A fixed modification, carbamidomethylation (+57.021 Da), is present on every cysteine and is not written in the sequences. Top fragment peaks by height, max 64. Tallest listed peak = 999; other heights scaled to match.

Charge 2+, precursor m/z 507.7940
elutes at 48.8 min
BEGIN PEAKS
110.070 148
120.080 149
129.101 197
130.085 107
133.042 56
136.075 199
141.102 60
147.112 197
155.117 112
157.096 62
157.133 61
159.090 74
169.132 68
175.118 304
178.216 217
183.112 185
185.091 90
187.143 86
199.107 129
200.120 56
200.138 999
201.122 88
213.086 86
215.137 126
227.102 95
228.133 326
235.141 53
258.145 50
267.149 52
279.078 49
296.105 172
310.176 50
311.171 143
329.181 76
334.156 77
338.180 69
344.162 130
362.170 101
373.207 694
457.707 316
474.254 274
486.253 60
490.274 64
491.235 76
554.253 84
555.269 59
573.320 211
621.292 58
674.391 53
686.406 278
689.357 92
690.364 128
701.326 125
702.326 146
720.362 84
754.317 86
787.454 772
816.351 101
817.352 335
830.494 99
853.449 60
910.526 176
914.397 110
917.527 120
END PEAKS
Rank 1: NLTLVTPEK (99%)
Mods: none
Monoisotopic mass: 1013.5757 Da
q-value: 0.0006
Peptide ends: one end was not made by the enzyme
Order taken from the database: N1-L2, P7-E8
Peaks accounted for:
m/z 129.10: y1-H2O
m/z 130.09: y1-NH3
m/z 147.11: y1
m/z 183.11: internal VT-H2O
m/z 187.14: internal LT-CO
m/z 199.11: internal TP
m/z 200.14: a2
m/z 201.12: internal VT
m/z 215.14: internal LT
m/z 227.10: internal PE
m/z 228.13: b2
m/z 258.15: y2-H2O
m/z 311.17: b3-H2O
m/z 329.18: b3
m/z 373.21: y3
m/z 474.25: y4
m/z 573.32: y5
m/z 686.41: y6
m/z 787.45: y7

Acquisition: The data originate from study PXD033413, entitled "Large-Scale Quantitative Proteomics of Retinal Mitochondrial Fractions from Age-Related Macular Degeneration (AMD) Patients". Species sampled: Homo sapiens. The sample: material: retinal pigment epithelium, organelle-enriched fraction; clinical group: early AMD (Minnesota Grading System stage 2). The digest was prepared with trypsin. The data come from Orbitrap Fusion Lumos.